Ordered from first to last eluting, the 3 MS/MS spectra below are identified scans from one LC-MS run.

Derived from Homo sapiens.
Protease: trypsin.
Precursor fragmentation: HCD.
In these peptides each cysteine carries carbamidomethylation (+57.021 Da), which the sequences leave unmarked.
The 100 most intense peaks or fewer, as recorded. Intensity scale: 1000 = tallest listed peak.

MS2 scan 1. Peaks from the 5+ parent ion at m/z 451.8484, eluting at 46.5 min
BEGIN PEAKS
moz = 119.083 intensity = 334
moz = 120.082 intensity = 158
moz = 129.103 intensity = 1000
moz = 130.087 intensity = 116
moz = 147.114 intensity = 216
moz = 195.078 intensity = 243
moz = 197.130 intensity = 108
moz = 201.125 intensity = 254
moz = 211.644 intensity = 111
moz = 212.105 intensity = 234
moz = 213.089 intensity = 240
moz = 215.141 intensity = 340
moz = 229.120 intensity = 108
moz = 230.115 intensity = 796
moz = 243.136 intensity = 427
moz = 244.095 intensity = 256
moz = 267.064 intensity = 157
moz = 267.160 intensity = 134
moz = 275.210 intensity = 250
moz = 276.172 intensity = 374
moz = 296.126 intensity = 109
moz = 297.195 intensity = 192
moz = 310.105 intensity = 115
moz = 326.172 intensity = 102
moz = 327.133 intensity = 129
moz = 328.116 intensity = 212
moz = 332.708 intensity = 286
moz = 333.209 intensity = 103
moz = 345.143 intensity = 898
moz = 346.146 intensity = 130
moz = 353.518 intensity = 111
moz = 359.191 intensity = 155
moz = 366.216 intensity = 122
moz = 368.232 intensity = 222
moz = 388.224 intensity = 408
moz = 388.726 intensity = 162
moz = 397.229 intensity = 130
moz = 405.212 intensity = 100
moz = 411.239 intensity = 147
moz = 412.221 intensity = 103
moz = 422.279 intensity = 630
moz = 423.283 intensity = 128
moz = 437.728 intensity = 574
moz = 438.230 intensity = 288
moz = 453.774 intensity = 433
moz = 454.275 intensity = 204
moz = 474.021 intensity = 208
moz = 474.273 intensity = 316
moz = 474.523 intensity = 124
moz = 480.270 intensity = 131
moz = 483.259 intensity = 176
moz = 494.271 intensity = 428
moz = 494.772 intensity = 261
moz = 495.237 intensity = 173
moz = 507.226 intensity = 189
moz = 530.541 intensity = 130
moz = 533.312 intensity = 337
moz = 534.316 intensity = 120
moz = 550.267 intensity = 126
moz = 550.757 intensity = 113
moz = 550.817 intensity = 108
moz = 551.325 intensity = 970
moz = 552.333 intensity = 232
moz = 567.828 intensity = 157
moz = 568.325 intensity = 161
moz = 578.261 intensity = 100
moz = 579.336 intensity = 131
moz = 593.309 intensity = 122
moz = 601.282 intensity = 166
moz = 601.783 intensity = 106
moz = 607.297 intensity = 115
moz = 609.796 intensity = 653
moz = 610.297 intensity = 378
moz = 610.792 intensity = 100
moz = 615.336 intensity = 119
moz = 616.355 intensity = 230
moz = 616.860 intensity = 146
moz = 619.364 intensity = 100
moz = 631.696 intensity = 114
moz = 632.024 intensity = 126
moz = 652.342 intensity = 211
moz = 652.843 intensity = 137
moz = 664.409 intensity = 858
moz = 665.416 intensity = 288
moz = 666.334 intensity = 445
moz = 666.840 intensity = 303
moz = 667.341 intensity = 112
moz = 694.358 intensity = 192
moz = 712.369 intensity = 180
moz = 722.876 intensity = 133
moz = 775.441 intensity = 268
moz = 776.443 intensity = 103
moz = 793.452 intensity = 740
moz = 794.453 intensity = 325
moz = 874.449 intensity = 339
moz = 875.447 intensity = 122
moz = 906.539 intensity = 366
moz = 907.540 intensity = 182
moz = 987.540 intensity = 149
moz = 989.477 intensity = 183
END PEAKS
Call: TQDPAKAPNTPDILEIEFKK, confident
Explained peaks: 147.114 (y1+); 275.210 (y2+); 422.279 (y3+); 211.644 (y3++); 551.325 (y4+); 664.409 (y5+); 332.708 (y5++); 793.452 (y6+); 397.229 (y6++); 906.539 (y7+); 453.774 (y7++); 567.828 (y9++); 616.355 (y10++); 411.239 (y10+++); 230.115 (b2+); 345.143 (b3+); 712.369 (b7+); 405.212 (b8++); 129.103 (y1-H2O+); 130.087 (y1-NH3+); 533.312 (y4-H2O+); 267.160 (y4-H2O++); 775.441 (y6-H2O+); 388.224 (y6-H2O++); 212.105 (b2-H2O+); 213.089 (b2-NH3+); 327.133 (b3-H2O+); 328.116 (b3-NH3+); 694.358 (b7-H2O+); 609.796 (b12-H2O++); 666.334 (b13-H2O++); 722.876 (b14-H2O++); 201.125 (internal DI-CO); 215.141 (internal LE-CO); 229.120 (internal DI); 243.136 (internal LE); 244.095 (internal QD); 276.172 (internal FK); 297.195 (internal PAK); 326.172 (internal PDI); 368.232 (internal PAKA); 412.221 (internal DPAK); 120.082 (immonium F); 333.209 (y5++ iso1); 346.146 (b3+ iso1); 388.726 (y6-H2O++ iso1); 423.283 (y3+ iso1); 454.275 (y7++ iso1); 534.316 (y4-H2O+ iso1); 552.333 (y4+ iso1); 568.325 (y9++ iso1); 610.297 (b12-H2O++ iso1); 616.860 (y10++ iso1); 665.416 (y5+ iso1); 666.840 (b13-H2O++ iso1); 667.341 (b13-H2O++ iso2); 776.443 (y6-H2O+ iso1); 794.453 (y6+ iso1); 907.540 (y7+ iso1)

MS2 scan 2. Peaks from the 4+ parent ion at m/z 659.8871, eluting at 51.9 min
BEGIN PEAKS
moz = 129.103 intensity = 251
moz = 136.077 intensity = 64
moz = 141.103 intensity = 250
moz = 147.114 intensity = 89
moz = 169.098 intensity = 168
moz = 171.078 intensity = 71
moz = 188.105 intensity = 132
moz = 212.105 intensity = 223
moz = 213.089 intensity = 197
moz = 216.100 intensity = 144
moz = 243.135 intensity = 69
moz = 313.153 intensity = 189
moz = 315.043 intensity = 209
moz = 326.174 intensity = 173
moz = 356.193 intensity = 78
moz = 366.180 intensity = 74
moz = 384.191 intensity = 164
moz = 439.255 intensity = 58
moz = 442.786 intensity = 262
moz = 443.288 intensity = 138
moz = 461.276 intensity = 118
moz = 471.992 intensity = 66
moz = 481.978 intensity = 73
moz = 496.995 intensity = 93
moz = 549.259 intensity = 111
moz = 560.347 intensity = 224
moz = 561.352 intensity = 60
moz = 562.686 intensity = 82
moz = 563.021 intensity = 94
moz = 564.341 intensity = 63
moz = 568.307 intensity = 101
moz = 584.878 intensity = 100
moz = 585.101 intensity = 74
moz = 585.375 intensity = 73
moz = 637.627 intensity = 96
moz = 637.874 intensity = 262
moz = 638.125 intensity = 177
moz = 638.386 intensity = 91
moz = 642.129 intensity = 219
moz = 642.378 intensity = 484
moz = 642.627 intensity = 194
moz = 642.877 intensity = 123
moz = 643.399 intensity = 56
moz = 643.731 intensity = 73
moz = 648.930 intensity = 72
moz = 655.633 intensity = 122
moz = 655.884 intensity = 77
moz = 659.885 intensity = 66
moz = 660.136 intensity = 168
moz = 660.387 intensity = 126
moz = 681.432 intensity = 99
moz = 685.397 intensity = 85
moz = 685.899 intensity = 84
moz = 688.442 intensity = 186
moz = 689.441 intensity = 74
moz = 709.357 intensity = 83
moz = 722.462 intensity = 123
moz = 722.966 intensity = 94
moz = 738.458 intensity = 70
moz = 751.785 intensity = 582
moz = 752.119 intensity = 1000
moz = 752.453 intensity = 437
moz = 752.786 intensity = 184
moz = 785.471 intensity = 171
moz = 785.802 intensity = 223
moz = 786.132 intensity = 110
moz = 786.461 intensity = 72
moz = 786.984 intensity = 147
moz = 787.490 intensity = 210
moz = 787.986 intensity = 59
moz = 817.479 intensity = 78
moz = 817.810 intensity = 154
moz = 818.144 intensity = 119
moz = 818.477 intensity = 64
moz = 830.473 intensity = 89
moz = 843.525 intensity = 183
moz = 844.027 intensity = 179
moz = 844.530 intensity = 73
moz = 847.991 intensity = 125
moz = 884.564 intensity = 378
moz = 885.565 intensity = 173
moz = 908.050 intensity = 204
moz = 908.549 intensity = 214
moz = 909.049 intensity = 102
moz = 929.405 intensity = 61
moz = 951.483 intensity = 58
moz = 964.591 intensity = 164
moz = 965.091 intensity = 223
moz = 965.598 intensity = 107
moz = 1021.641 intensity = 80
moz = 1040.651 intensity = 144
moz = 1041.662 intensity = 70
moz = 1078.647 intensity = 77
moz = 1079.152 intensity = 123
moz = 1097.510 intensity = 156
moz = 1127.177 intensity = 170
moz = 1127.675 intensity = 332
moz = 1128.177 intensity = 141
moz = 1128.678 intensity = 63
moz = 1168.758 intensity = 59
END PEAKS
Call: APNTPDILEIEFKKGVPVKVTNVK, confident
Explained peaks: 147.114 (y1+); 461.276 (y4+); 560.347 (y5+); 688.442 (y6+); 884.564 (y8+); 442.786 (y8++); 1040.651 (y10+); 1168.758 (y11+); 584.878 (y11++); 648.930 (y12++); 722.462 (y13++); 481.978 (y13+++); 786.984 (y14++); 843.525 (y15++); 562.686 (y15+++); 908.050 (y16++); 964.591 (y17++); 643.399 (y17+++); 1078.647 (y19++); 1127.177 (y20++); 751.785 (y20+++); 785.471 (y21+++); 642.129 (y23++++); 169.098 (b2+); 384.191 (b4+); 709.357 (b7+); 951.483 (b9+); 129.103 (y1-H2O+); 366.180 (b4-H2O+); 141.103 (a2+); 356.193 (a4+); 655.633 (parent-NH3++++); 659.885 (parent++++); 188.105 (internal NT-CO); 212.105 (internal PN); 213.089 (internal PD); 216.100 (internal NT); 243.135 (internal LE); 313.153 (internal PNT); 326.174 (internal PDI); 439.255 (internal PDIL); 568.307 (internal PDILE); 443.288 (y8++ iso1); 561.352 (y5+ iso1); 563.021 (y15+++ iso1); 585.375 (y11++ iso1); 642.378 (y23++++ iso1); 642.627 (y23++++ iso2); 642.877 (y23++++ iso3); 643.731 (y17+++ iso1); 655.884 (parent-NH3++++ iso1); 660.136 (parent++++ iso1); 660.387 (parent++++ iso2); 689.441 (y6+ iso1); 722.966 (y13++ iso1); 752.119 (y20+++ iso1); 752.453 (y20+++ iso2); 752.786 (y20+++ iso3); 785.802 (y21+++ iso1); 786.132 (y21+++ iso2); 786.461 (y21+++ iso3); 787.490 (y14++ iso1); 787.986 (y14++ iso2); 844.027 (y15++ iso1); 844.530 (y15++ iso2); 885.565 (y8+ iso1); 908.549 (y16++ iso1); 909.049 (y16++ iso2); 965.091 (y17++ iso1); 965.598 (y17++ iso2); 1041.662 (y10+ iso1); 1079.152 (y19++ iso1); 1127.675 (y20++ iso1); 1128.177 (y20++ iso2); 1128.678 (y20++ iso3)

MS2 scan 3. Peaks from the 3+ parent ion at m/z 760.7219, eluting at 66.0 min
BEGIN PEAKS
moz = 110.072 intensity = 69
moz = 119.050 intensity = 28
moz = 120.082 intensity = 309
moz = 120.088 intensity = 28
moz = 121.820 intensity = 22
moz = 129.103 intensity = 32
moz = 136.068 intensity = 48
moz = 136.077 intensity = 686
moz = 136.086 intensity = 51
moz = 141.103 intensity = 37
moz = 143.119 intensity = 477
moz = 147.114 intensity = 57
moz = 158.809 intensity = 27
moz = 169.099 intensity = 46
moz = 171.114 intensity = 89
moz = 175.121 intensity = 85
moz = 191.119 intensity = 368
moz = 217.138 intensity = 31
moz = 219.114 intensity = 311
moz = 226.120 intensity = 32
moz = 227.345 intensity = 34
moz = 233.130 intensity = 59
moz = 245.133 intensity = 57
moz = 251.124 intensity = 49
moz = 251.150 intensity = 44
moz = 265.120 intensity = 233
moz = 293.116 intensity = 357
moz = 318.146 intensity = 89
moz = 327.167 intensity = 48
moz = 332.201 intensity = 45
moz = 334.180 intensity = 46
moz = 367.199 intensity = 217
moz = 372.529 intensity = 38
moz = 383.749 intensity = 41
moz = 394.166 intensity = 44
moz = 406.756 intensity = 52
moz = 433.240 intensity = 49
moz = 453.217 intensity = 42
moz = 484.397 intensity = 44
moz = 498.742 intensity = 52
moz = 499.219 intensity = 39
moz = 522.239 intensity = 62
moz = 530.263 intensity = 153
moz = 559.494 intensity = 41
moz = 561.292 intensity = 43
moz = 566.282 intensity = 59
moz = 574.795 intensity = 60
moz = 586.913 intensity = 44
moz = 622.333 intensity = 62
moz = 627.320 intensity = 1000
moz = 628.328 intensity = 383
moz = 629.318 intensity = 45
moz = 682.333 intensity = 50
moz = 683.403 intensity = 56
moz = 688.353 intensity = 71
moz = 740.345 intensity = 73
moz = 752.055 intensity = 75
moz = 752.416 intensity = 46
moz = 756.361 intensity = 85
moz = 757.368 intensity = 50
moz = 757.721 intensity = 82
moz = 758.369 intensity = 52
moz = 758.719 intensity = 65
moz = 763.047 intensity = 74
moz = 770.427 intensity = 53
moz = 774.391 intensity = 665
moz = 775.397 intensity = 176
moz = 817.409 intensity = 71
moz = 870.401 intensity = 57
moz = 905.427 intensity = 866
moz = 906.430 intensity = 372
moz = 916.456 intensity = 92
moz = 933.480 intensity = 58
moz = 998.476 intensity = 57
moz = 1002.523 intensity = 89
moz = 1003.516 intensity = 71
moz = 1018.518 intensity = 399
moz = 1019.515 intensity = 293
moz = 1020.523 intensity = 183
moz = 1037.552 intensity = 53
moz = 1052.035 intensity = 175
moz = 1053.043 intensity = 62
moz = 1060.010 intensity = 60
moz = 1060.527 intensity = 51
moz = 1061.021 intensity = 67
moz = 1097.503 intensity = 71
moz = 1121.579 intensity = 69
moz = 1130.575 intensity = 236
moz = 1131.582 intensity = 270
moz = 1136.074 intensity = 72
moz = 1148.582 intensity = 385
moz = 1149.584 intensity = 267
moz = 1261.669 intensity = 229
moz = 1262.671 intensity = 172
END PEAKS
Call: AFITLHSYSQLLMFPYGYK picked at isotope +1, probable
Explained peaks: 147.114 (y1+); 367.199 (y3+); 530.263 (y4+); 627.320 (y5+); 774.391 (y6+); 905.427 (y7+); 453.217 (y7++); 1018.518 (y8+); 1131.582 (y9+); 219.114 (b2+); 332.201 (b3+); 433.240 (b4+); 683.403 (b6+); 770.427 (b7+); 933.480 (b8+); 1148.582 (b10+); 574.795 (b10++); 1261.669 (b11+); 129.103 (y1-H2O+); 752.416 (b7-H2O+); 1002.523 (b9-H2O+); 1130.575 (b10-H2O+); 566.282 (b10-NH3++); 622.333 (b11-H2O++); 191.119 (a2+); 217.138 (internal LM-CO); 245.133 (internal LM); 251.150 (internal LH); 318.146 (internal PYG); 110.072 (immonium H); 120.082 (immonium F); 136.077 (immonium Y); 628.328 (y5+ iso1); 775.397 (y6+ iso1); 906.430 (y7+ iso1); 1019.515 (y8+ iso1); 1020.523 (y8+ iso2); 1149.584 (b10+ iso1); 1262.671 (b11+ iso1)